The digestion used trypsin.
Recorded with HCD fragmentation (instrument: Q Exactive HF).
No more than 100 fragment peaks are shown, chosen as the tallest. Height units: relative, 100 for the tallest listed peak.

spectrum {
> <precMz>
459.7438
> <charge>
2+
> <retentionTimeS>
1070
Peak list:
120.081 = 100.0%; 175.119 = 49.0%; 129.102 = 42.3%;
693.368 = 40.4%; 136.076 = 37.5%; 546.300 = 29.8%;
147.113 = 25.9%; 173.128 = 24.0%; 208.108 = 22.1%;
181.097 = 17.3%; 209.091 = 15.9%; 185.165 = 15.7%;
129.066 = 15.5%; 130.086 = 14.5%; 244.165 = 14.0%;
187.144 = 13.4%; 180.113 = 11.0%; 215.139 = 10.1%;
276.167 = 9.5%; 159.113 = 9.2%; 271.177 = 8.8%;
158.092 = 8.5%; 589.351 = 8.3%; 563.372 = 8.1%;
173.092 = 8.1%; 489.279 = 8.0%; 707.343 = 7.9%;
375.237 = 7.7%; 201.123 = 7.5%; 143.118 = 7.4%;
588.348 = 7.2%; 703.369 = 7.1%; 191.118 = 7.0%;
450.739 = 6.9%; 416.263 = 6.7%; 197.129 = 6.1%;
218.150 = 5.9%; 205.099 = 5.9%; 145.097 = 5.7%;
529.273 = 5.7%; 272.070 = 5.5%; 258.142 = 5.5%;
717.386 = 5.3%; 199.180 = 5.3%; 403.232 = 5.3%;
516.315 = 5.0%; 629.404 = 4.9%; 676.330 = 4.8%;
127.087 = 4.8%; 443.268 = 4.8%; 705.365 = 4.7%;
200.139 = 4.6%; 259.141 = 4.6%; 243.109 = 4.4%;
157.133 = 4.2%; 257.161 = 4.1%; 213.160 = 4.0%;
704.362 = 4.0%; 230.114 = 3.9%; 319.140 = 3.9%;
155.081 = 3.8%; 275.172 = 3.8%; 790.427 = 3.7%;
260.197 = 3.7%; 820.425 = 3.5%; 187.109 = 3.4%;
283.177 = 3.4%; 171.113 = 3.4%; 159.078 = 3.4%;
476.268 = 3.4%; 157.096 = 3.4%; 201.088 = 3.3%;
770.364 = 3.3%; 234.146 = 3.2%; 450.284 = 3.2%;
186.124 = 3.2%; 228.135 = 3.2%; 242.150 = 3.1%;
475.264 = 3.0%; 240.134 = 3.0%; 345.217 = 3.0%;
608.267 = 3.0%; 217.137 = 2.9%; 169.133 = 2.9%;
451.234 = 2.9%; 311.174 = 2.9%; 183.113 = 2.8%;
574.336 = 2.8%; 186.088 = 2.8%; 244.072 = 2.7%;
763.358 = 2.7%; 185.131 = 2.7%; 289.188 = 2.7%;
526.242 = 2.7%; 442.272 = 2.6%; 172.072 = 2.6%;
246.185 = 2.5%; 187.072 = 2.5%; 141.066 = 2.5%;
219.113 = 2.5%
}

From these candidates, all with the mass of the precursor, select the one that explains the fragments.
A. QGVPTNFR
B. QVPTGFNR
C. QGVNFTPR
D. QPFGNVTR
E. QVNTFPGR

D
Matched b and y ions by option: 3 for A, 3 for B, 3 for C, 7 for D and 4 for E.

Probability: 99%
Fragment matches: 175.119 y1, 276.167 y2, 375.237 y3, 489.279 y4, 546.300 y5, 693.368 y6, 790.427 y7, 158.092 y1-NH3, 259.141 y2-NH3, 529.273 y5-NH3, 208.108 b2-H2O, 209.091 b2-NH3, 526.242 b5-H2O, 450.739 prec-H2O++, 451.234 prec-NH3++, 319.140 int. FGN, 120.081 F immonium